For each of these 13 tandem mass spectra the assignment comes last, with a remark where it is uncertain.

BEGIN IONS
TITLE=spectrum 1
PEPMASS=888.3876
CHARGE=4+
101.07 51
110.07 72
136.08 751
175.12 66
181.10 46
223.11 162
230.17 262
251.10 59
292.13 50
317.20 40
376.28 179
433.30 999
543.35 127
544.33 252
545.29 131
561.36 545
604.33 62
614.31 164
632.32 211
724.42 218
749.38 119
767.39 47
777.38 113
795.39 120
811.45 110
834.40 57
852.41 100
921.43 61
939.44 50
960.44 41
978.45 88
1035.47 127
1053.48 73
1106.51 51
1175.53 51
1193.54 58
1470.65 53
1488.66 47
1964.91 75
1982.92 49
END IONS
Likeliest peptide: (tmt)-SGGNSYGSGGAS(ph)YNPGSHGGYGGGSGGGSSYQGK(tmt), probability 0.35; (tmt)-SGGNSYGSGGASYNPGSHGGYGGGS(ph)GGGSSYQGK(tmt), probability 0.20; (tmt)-SGGNSYGSGGASYNPGS(ph)HGGYGGGSGGGSSYQGK(tmt), probability 0.20; (tmt)-SGGNSYGSGGASYNPGSHGGYGGGSGGGS(ph)SYQGK(tmt), probability 0.15
Labelled peaks (first sequence): {"imm Q": 101.07, "imm H": 110.07, "imm Y": 136.08, "int SY-28": 223.11, "intact tag": 230.17, "int SY": 251.10, "int YQ": 292.13, "b1": 317.20, "y1": 376.28, "y2": 433.30, "y3-18": 543.35, "y3-17": 544.33, "b4": 545.29, "y3": 561.36, "a5": 604.33, "b5-18": 614.31, "b5": 632.32, "y4": 724.42, "a6": 767.39, "b6-18": 777.38, "b6": 795.39, "y5": 811.45, "b7-18": 834.40, "b7": 852.41, "b8-18": 921.43, "b8": 939.44, "b9-18": 978.45, "b10-18": 1035.47, "b10": 1053.48, "b11-18": 1106.51, "b12-98": 1193.54, "b14-98": 1470.65, "y20-18": 1964.91, "y20": 1982.92}

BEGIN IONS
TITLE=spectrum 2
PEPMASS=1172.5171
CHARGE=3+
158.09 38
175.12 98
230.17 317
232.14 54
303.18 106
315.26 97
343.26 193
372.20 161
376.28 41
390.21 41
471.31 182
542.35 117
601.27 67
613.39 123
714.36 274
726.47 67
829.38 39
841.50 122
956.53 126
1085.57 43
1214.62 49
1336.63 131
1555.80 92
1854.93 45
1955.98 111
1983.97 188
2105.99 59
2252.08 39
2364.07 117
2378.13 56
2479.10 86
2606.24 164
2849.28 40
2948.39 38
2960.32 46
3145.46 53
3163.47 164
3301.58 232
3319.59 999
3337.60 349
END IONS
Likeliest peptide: (tmt)-LQAALDDEEAGGRPAMEPGNGS(ph)LDLGGDS(ph)AGR, probability 0.99
Elemental formula: C134[13C]4H226N41[15N]O59P2S
Error: +0.5 ppm
Explained intensity: 56%
Bonds covered: 16 of 31
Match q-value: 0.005
Labelled peaks: {"y1-17": 158.09, "y1": 175.12, "intact tag": 230.17, "y2": 232.14, "y3": 303.18, "a1": 315.26, "b1": 343.26, "y4-98": 372.20, "b2": 471.31, "b3": 542.35, "y7-98": 601.27, "b4": 613.39, "y8-98": 714.36, "b5": 726.47, "y9-98": 829.38, "b6": 841.50, "b7": 956.53, "b8": 1085.57, "b9": 1214.62, "b13": 1555.80, "b16": 1854.93, "a17": 1955.98, "b17": 1983.97, "b20": 2252.08, "b22-98": 2378.13, "b24-98": 2606.24, "b28-98": 2948.39}

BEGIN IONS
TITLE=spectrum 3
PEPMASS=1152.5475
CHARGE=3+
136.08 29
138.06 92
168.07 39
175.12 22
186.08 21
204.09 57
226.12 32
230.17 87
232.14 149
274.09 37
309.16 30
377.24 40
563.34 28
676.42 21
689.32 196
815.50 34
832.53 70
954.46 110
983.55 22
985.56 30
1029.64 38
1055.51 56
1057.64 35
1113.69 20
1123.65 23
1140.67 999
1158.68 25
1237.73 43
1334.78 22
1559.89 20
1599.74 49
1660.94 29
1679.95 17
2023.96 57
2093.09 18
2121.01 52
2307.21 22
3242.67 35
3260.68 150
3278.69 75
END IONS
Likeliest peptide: (tmt)-FSVIRPQTPPPQT(ph)PSSC(cam)LTPVS(ph)PGTSDGR, probability 0.55; (tmt)-FSVIRPQT(ph)PPPQTPSSC(cam)LTPVS(ph)PGTSDGR, probability 0.30
Labelled peaks (first sequence): {"y1": 175.12, "int PQ": 226.12, "intact tag": 230.17, "y2": 232.14, "b1": 377.24, "b3": 563.34, "b4": 676.42, "y7": 689.32, "b5-17": 815.50, "b5": 832.53, "y10-98": 954.46, "a7": 1029.64, "y11-98": 1055.51, "b7": 1057.64, "b8-18": 1140.67, "b8": 1158.68, "b9-18": 1237.73, "b10-18": 1334.78, "b12-18": 1559.89, "y16-98": 1599.74, "b13-98": 1660.94}

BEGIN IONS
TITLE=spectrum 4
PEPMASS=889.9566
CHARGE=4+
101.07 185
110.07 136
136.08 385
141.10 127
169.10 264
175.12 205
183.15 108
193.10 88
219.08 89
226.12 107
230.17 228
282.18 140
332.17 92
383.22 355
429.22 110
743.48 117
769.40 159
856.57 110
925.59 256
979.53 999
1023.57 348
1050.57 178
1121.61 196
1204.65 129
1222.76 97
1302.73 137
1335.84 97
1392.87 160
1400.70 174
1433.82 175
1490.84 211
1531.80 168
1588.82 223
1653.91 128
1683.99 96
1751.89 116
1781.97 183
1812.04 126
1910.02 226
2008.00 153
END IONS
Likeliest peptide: (tmt)-S(ph)K(tmt)SLS(ph)PSLLGYQQPALM(ox)AAPLSLADAHR, probability 0.50; (tmt)-SK(tmt)S(ph)LS(ph)PSLLGYQQPALM(ox)AAPLSLADAHR, probability 0.45
Labelled peaks (first sequence): {"imm Q": 101.07, "imm H": 110.07, "imm Y": 136.08, "int PA-28": 141.10, "int PA": 169.10, "y1": 175.12, "int M(ox)A": 219.08, "int QP": 226.12, "intact tag": 230.17, "int PAL": 282.18, "int ALM(ox)": 332.17, "y3": 383.22, "int PALM(ox)": 429.22, "b3-98": 743.48, "y7": 769.40, "b4-98": 856.57, "y9": 979.53, "b5-98": 1023.57, "y10": 1050.57, "y11": 1121.61, "y12-64": 1204.65, "b8-18": 1400.70, "b9-98": 1433.82, "b10-98": 1490.84, "b9": 1531.80, "b10": 1588.82, "b11-98": 1653.91, "b11": 1751.89, "b12-98": 1781.97, "b13-98": 1910.02, "b13": 2008.00}

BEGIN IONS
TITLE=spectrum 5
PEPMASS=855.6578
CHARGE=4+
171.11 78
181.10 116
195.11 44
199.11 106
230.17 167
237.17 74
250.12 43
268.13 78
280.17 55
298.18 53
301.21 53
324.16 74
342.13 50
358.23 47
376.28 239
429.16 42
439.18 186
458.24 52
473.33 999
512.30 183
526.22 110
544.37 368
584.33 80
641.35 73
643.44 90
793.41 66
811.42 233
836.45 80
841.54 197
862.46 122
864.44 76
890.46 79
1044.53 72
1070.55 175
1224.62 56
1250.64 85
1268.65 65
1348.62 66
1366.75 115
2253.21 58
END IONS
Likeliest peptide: (tmt)-AGPEGTS(ph)PPT(ph)PTPSTATGGPPEDSPTVAPK(tmt), probability 0.20; (tmt)-AGPEGTS(ph)PPTPT(ph)PSTATGGPPEDSPTVAPK(tmt), probability 0.20; (tmt)-AGPEGT(ph)SPPT(ph)PTPSTATGGPPEDSPTVAPK(tmt), probability 0.05; (tmt)-AGPEGTS(ph)PPTPTPS(ph)TATGGPPEDSPTVAPK(tmt), probability 0.05
Labelled peaks (first sequence): {"int VA": 171.11, "int PT-18": 181.10, "int PP": 195.11, "int PT": 199.11, "intact tag": 230.17, "y2^2": 237.17, "int PTV-18": 280.17, "int PTV": 298.18, "b1": 301.21, "int PPE": 324.16, "int PED": 342.13, "b2": 358.23, "y1": 376.28, "int PEDS": 429.16, "int PPED": 439.18, "y2": 473.33, "int PPEDS": 526.22, "y3": 544.37, "b4": 584.33, "b5": 641.35, "y4": 643.44, "b7-98": 811.42, "y6": 841.54, "y11": 1366.75}

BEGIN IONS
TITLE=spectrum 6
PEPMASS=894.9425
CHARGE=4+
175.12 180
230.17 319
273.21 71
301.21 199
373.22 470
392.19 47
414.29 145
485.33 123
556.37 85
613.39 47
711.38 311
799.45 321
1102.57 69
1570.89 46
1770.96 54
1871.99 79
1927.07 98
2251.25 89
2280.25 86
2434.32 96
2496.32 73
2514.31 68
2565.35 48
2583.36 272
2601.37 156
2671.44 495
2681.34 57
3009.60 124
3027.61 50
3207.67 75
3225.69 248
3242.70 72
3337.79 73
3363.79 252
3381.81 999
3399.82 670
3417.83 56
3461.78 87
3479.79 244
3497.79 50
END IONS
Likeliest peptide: (tmt)-ALAAGADSPK(tmt)TEEARPSPAPGPGT(ph)PTGT(ph)PTR, probability 0.40; (tmt)-ALAAGADSPK(tmt)TEEARPS(ph)PAPGPGTPTGT(ph)PTR, probability 0.35; (tmt)-ALAAGADSPK(tmt)TEEARPSPAPGPGT(ph)PT(ph)GTPTR, probability 0.05; (tmt)-ALAAGADSPK(tmt)TEEARPS(ph)PAPGPGTPT(ph)GTPTR, probability 0.05
Labelled peaks (first sequence): {"y1": 175.12, "intact tag": 230.17, "a1": 273.21, "b1": 301.21, "y3": 373.22, "b2": 414.29, "b3": 485.33, "b4": 556.37, "b5": 613.39, "y7-98": 711.38, "b7": 799.45, "b12": 1570.89, "b14": 1770.96, "b15": 1927.07}

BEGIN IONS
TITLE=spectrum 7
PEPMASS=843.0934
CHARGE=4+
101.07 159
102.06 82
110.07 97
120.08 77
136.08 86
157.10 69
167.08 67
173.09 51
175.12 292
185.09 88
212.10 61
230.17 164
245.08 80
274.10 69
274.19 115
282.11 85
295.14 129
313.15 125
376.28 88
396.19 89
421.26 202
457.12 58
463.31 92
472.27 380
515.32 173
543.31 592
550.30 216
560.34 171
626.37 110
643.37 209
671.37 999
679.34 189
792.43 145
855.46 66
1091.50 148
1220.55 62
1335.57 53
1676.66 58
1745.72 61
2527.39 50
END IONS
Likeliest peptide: (tmt)-AGGGAQPSQT(ph)ATGDPSDEDEDS(ph)DLEEFVR, probability 0.35; (tmt)-AGGGAQPSQTATGDPS(ph)DEDEDS(ph)DLEEFVR, probability 0.30; (tmt)-AGGGAQPSQTAT(ph)GDPSDEDEDS(ph)DLEEFVR, probability 0.20
Labelled peaks (first sequence): {"imm Q": 101.07, "imm E": 102.06, "imm F": 120.08, "int PS-28": 157.10, "int PS-18": 167.08, "int AT": 173.09, "y1": 175.12, "int PS": 185.09, "intact tag": 230.17, "int DE": 245.08, "int TGD": 274.10, "y2": 274.19, "int QPS-18": 295.14, "int QPS": 313.15, "y3": 421.26, "b4": 472.27, "a5": 515.32, "b5": 543.31, "y4": 550.30, "a6": 643.37, "b6": 671.37, "y5": 679.34, "y6": 792.43, "b8": 855.46, "y9-98": 1091.50, "y10-98": 1220.55, "y11-98": 1335.57}

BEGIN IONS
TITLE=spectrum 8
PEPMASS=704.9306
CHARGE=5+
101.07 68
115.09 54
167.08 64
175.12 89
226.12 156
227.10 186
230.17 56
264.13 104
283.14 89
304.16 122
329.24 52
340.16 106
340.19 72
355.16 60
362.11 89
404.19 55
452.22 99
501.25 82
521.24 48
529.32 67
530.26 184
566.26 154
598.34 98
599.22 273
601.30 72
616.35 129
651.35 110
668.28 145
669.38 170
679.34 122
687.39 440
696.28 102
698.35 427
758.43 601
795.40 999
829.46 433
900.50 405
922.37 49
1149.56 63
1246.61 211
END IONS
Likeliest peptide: (tmt)-VAESAAAAPQGGPELPPS(ph)PAS(ph)PPEQPPAPEER, probability 0.90
Elemental formula: C144[13C]4H233N38[15N]O56P2
Error: +0.1 ppm
Explained intensity: 83%
Bonds covered: 15 of 31
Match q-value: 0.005
Labelled peaks: {"imm Q": 101.07, "y1": 175.12, "int PQ": 226.12, "int PE": 227.10, "intact tag": 230.17, "int PQG": 283.14, "y2": 304.16, "b1": 329.24, "int PQGG": 340.16, "int PEL": 340.19, "int PEQ": 355.16, "int PPS(ph)": 362.11, "int PPEQ": 452.22, "b3": 529.32, "y4": 530.26, "int PQGGPE": 566.26, "b4-18": 598.34, "y5": 601.30, "b4": 616.35, "b5-18": 669.38, "b5": 687.39, "y6": 698.35, "b6": 758.43, "y7": 795.40, "b7": 829.46, "b8": 900.50, "y10": 1149.56, "y11": 1246.61}

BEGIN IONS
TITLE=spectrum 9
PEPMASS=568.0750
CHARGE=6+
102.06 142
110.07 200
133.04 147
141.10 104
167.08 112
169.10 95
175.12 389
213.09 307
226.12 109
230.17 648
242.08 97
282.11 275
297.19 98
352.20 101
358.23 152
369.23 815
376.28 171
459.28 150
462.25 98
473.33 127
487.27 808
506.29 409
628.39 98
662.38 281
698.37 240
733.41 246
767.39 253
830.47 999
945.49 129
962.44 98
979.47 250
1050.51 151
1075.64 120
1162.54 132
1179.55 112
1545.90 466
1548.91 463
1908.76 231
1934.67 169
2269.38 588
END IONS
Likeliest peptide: (tmt)-AGEPNS(ph)PDAEEANS(ph)PDVTAGC(cam)DPAGVHPPR, probability 0.80; (tmt)-AGEPNS(ph)PDAEEANSPDVT(ph)AGC(cam)DPAGVHPPR, probability 0.15
Labelled peaks (first sequence): {"imm E": 102.06, "imm H": 110.07, "imm C(cam)": 133.04, "int PA-28": 141.10, "int PA": 169.10, "y1": 175.12, "int PD": 213.09, "int PAG": 226.12, "intact tag": 230.17, "y3-17": 352.20, "b2": 358.23, "y3": 369.23, "a3": 459.28, "int PAGVH": 462.25, "b3": 487.27, "y4": 506.29, "y6": 662.38, "b5": 698.37, "y7": 733.41, "b6-98": 767.39, "y8": 830.47, "y9": 945.49, "b8-98": 979.47, "b9-98": 1050.51, "y11": 1162.54, "b10-98": 1179.55}

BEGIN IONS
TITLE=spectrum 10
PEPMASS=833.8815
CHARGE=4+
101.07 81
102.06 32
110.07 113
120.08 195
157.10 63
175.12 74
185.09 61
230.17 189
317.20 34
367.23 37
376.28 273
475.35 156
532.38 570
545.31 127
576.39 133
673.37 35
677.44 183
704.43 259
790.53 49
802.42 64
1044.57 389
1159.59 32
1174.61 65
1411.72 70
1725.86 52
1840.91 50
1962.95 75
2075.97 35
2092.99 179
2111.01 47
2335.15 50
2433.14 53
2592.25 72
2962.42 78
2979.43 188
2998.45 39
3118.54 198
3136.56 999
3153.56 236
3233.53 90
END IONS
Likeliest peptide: (tmt)-SLDGAEFS(ph)RPAS(ph)VSENHDAGPDGDK(tmt)R, probability 0.65; (tmt)-SLDGAEFS(ph)RPASVS(ph)ENHDAGPDGDK(tmt)R, probability 0.20
Labelled peaks (first sequence): {"imm E": 102.06, "imm H": 110.07, "imm F": 120.08, "y1": 175.12, "intact tag": 230.17, "b1": 317.20, "y2": 532.38, "b3": 545.31, "b5": 673.37, "y4": 704.43, "b6": 802.42, "y8": 1044.57, "y9": 1159.59, "b9-98": 1174.61, "y14": 1725.86, "y17-98": 1962.95, "y20-98": 2433.14}

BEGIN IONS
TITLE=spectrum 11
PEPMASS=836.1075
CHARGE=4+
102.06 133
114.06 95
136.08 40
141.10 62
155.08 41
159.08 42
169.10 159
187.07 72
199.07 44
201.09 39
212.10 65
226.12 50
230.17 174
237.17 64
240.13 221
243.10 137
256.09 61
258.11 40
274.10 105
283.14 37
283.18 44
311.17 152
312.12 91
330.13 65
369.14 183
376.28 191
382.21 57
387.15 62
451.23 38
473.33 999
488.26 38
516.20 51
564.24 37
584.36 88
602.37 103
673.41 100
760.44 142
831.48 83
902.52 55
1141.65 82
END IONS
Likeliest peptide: (ac)-AESGESGGPPGS(ph)QDS(ph)AAGAEGAGAPAAAASAEPK(tmt), probability 0.45; (ac)-AESGES(ph)GGPPGS(ph)QDSAAGAEGAGAPAAAASAEPK(tmt), probability 0.20; (ac)-AESGES(ph)GGPPGSQDS(ph)AAGAEGAGAPAAAASAEPK(tmt), probability 0.20
Labelled peaks (first sequence): {"imm E": 102.06, "b1": 114.06, "int AP-28": 141.10, "int GP": 155.08, "int AS": 159.08, "int AP": 169.10, "int GE": 187.07, "int AE": 201.09, "int GGP": 212.10, "int GAP": 226.12, "intact tag": 230.17, "y2^2": 237.17, "int APA": 240.13, "b2": 243.10, "int ESG-18": 256.09, "int GAE": 258.11, "int ESG": 274.10, "int APAA": 311.17, "b3-18": 312.12, "b3": 330.13, "b4-18": 369.14, "y1": 376.28, "int PAAAA": 382.21, "b4": 387.15, "y2": 473.33, "b5": 516.20, "y3-18": 584.36, "y3": 602.37, "y4": 673.41, "y5": 760.44, "y6": 831.48, "y7": 902.52, "y10": 1141.65}

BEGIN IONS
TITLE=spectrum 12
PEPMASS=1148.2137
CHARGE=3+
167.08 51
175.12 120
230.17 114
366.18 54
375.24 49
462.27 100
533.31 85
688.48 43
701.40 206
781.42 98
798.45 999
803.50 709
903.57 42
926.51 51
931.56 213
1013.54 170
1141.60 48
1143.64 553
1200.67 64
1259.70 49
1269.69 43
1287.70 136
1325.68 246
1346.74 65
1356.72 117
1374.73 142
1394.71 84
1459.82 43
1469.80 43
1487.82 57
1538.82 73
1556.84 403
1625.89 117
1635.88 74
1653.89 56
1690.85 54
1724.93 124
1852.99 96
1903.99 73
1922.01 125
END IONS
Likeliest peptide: (tmt)-TK(tmt)DQPDGSSLS(ph)PAQS(ph)PSQSQPPAASSLR, probability 0.98
Elemental formula: C132[13C]8H232N38[15N]2O56P2
Error: -0.8 ppm
Explained intensity: 91%
Bonds covered: 18 of 27
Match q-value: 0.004
Labelled peaks: {"y1": 175.12, "intact tag": 230.17, "y3": 375.24, "y4": 462.27, "y5": 533.31, "b2": 688.48, "y7": 701.40, "y8-17": 781.42, "y8": 798.45, "b3": 803.50, "a4": 903.57, "y9": 926.51, "b4": 931.56, "y10": 1013.54, "y11": 1141.60, "b6": 1143.64, "b7": 1200.67, "a8": 1259.70, "b8-18": 1269.69, "b8": 1287.70, "y13": 1325.68, "a9": 1346.74, "b9-18": 1356.72, "b9": 1374.73, "y14-98": 1394.71, "a10": 1459.82, "b10-18": 1469.80, "b10": 1487.82, "b11-98": 1556.84, "b12-98": 1653.89, "y17-98": 1690.85, "b13-98": 1724.93, "b14-98": 1852.99}

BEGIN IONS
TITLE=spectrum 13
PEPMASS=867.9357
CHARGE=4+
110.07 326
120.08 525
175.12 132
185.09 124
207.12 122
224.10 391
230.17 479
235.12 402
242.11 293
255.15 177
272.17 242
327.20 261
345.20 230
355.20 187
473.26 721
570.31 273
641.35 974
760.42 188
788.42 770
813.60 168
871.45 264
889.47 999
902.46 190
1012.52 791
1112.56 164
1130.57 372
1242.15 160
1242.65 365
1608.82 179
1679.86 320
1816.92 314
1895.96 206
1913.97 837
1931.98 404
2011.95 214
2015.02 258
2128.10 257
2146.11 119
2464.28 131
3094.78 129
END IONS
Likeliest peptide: (tmt)-DQPAFTPSGILTPHALGSRNS(ph)PGSQVASNPR, probability 0.65; (tmt)-DQPAFTPSGILTPHALGSRNSPGSQVAS(ph)NPR, probability 0.20; (tmt)-DQPAFTPSGILTPHALGS(ph)RNSPGSQVASNPR, probability 0.15
Labelled peaks (first sequence): {"imm H": 110.07, "imm F": 120.08, "y1": 175.12, "int PS": 185.09, "int PH-28": 207.12, "int PSG-18": 224.10, "intact tag": 230.17, "int PH": 235.12, "int PSG": 242.11, "y2-17": 255.15, "y2": 272.17, "b1": 345.20, "int PSGI": 355.20, "b2": 473.26, "b3": 570.31, "b4": 641.35, "a5": 760.42, "b5": 788.42, "b6-18": 871.45, "b6": 889.47, "y10": 1012.52, "b9-18": 1112.56, "b9": 1130.57, "y16-98": 1608.82, "y17-98": 1679.86, "y18-98": 1816.92, "y19-98": 1913.97, "y19": 2011.95, "y20-98": 2015.02, "y21-98": 2128.10}

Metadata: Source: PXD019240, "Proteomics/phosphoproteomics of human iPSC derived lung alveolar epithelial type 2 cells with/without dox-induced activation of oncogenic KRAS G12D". Organism of origin: Homo sapiens. The digest was prepared with trypsin. Acquisition was done on Q Exactive HF-X. Fragment m/z values are singly charged equivalents where a charge could be assigned, and as recorded otherwise.